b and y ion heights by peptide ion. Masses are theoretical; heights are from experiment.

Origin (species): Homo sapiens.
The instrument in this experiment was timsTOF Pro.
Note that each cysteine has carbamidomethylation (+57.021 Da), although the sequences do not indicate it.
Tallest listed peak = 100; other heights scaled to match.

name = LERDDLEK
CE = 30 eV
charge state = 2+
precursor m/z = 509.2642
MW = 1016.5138
|| M/Z || Relative || label ||
|| 243.13 || 34 || b2+ ||
|| 389.24 || 30 || y3+ ||
|| 399.24 || 16 || b3+ ||
|| 504.27 || 20 || y4+ ||
|| 514.26 || 21 || b4+ ||
|| 629.29 || 100 || b5+ ||
|| 742.37 || 24 || b6+ ||
|| 775.39 || 14 || y6+ ||
|| 871.42 || 19 || b7+ ||
|| 904.44 || 10 || y7+ ||

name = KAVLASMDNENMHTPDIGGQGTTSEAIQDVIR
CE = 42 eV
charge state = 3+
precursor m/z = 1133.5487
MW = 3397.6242
|| M/Z || Relative || label ||
|| 412.29 || 49 || b4+ ||
|| 502.30 || 69 || y4+ ||
|| 570.36 || 63 || b6+ ||
|| 721.33 || 85 || b13++ ||
|| 928.97 || 83 || y18++ ||
|| 943.52 || 52 || y8+ ||
|| 979.49 || 69 || y19++ ||
|| 1030.55 || 61 || y9+ ||
|| 1113.54 || 88 || y21++ ||
|| 1134.52 || 100 || b22++ ||
|| 1232.65 || 27 || y11+ ||
|| 1349.62 || 55 || y25++ ||

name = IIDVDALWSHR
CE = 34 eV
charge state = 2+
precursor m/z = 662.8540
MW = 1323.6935
|| M/Z || Relative || label ||
|| 227.18 || 36 || b2+ ||
|| 342.20 || 31 || b3+ ||
|| 556.30 || 21 || b5+ ||
|| 585.29 || 15 || y4+ ||
|| 698.37 || 11 || y5+ ||
|| 769.41 || 32 || y6+ ||
|| 884.44 || 33 || y7+ ||
|| 1098.53 || 100 || y9+ ||
|| 1211.62 || 14 || y10+ ||

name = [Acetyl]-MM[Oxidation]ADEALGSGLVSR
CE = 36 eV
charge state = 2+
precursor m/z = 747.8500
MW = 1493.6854
|| M/Z || Relative || label ||
|| 361.22 || 47 || y3+ ||
|| 618.36 || 100 || y6+ ||
|| 675.38 || 41 || y7+ ||
|| 788.46 || 41 || y8+ ||
|| 859.50 || 35 || y9+ ||
|| 1103.57 || 24 || y11+ ||
|| 1174.61 || 31 || y12+ ||

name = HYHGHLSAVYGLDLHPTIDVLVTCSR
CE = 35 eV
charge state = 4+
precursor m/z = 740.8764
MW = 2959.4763
|| M/Z || Relative || label ||
|| 416.70 || 68 || b7++ ||
|| 452.21 || 73 || b8++ ||
|| 501.75 || 70 || b9++ ||
|| 523.23 || 55 || y4+ ||
|| 583.28 || 53 || b10++ ||
|| 611.79 || 86 || b11++ ||
|| 622.30 || 67 || y5+ ||
|| 632.27 || 73 || b5+ ||
|| 699.36 || 53 || y12++ ||
|| 735.38 || 100 || y6+ ||
|| 745.35 || 50 || b6+ ||
|| 755.91 || 74 || y13++ ||
|| 813.42 || 92 || y14++ ||
|| 832.38 || 61 || b7+ ||
|| 834.45 || 21 || y7+ ||
|| 869.96 || 17 || y15++ ||
|| 898.47 || 72 || y16++ ||
|| 949.48 || 32 || y8+ ||
|| 980.00 || 46 || y17++ ||
|| 1002.49 || 57 || b9+ ||
|| 1062.56 || 52 || y9+ ||
|| 1064.02 || 78 || b19++ ||
|| 1108.57 || 36 || y20++ ||
|| 1170.10 || 52 || b21++ ||
|| 1260.66 || 39 || y11+ ||
|| 1397.72 || 36 || y12+ ||

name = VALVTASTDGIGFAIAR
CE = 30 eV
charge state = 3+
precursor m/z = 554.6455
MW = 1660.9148
|| M/Z || Relative || label ||
|| 383.27 || 8 || b4+ ||
|| 402.74 || 82 || y8++ ||
|| 430.28 || 100 || y4+ ||
|| 460.25 || 50 || y9++ ||
|| 484.31 || 79 || b5+ ||
|| 577.35 || 83 || y5+ ||
|| 634.37 || 77 || y6+ ||
|| 640.34 || 68 || y13++ ||
|| 642.38 || 51 || b7+ ||
|| 747.45 || 46 || y7+ ||
|| 804.47 || 82 || y8+ ||
|| 858.46 || 69 || b9+ ||
|| 919.50 || 45 || y9+ ||
|| 1020.55 || 41 || y10+ ||

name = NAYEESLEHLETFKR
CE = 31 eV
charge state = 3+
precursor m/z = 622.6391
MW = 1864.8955
|| M/Z || Relative || label ||
|| 349.15 || 48 || b3+ ||
|| 450.28 || 39 || y3+ ||
|| 465.76 || 41 || y7++ ||
|| 530.28 || 43 || y8++ ||
|| 551.33 || 19 || y4+ ||
|| 586.82 || 66 || y9++ ||
|| 630.34 || 65 || y10++ ||
|| 680.37 || 25 || y5+ ||
|| 694.86 || 31 || y11++ ||
|| 759.38 || 60 || y12++ ||
|| 793.46 || 15 || y6+ ||
|| 840.92 || 100 || y13++ ||
|| 930.52 || 22 || y7+ ||
|| 1059.56 || 25 || y8+ ||
|| 1172.64 || 22 || y9+ ||

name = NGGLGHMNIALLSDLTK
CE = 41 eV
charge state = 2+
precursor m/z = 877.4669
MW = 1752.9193
|| M/Z || Relative || label ||
|| 229.09 || 49 || b3+ ||
|| 248.16 || 80 || y2+ ||
|| 476.27 || 70 || y4+ ||
|| 536.26 || 51 || b6+ ||
|| 667.30 || 53 || b7+ ||
|| 676.39 || 65 || y6+ ||
|| 781.34 || 44 || b8+ ||
|| 789.47 || 54 || y7+ ||
|| 860.51 || 38 || y8+ ||
|| 894.43 || 87 || b9+ ||
|| 965.46 || 42 || b10+ ||
|| 1087.64 || 34 || y10+ ||
|| 1191.63 || 100 || b12+ ||
|| 1218.68 || 36 || y11+ ||
|| 1607.82 || 36 || b16+ ||

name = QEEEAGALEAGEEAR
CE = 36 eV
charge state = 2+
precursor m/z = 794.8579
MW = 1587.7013
|| M/Z || Relative || label ||
|| 375.20 || 100 || y3+ ||
|| 387.15 || 86 || b3+ ||
|| 516.19 || 33 || b4+ ||
|| 561.26 || 35 || y5+ ||
|| 587.23 || 24 || b5+ ||
|| 632.30 || 37 || y6+ ||
|| 715.29 || 35 || b7+ ||
|| 761.34 || 15 || y7+ ||
|| 828.37 || 32 || b8+ ||
|| 874.43 || 60 || y8+ ||
|| 945.46 || 31 || y9+ ||
|| 957.42 || 39 || b9+ ||
|| 1002.49 || 29 || y10+ ||
|| 1028.45 || 22 || b10+ ||
|| 1073.52 || 18 || y11+ ||
|| 1202.56 || 18 || y12+ ||
|| 1331.61 || 11 || y13+ ||